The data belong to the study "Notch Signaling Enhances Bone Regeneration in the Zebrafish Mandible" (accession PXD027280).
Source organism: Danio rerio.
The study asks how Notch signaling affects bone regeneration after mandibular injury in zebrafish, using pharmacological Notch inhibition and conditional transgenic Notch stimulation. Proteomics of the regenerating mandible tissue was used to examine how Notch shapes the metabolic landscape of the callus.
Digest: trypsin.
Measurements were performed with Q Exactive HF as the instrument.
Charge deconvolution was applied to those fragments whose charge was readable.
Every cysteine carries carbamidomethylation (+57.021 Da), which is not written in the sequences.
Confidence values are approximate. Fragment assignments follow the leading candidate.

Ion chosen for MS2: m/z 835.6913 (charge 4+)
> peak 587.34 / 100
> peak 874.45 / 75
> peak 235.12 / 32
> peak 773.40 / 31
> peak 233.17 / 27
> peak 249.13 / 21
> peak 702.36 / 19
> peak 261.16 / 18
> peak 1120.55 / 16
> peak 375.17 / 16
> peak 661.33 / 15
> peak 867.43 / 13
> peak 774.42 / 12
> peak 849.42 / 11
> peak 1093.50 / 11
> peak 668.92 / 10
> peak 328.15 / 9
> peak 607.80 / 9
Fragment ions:
587.34	y5
702.36	y6 +D
773.40	y7 +A
874.45	y8 +T
1120.55	y10 +M[+15.9949]V
261.16	b2 +FL
867.43	b8
1093.50	b10 +PE
849.42	b8-H2O
233.17	a2
328.15	int TPE
375.17	int QM[+15.9949]V
Candidate peptides: {"FLAGEFTTPEFIQTLVIALQM[+15.9949]VTADPETIK": "probable"}
Chemical formula: C154H243N33O47S | Calculated monoisotopic mass: 3338.7360 Da | Bonds covered: 8 of 29 | Precursor neutral mass: 3338.736 Da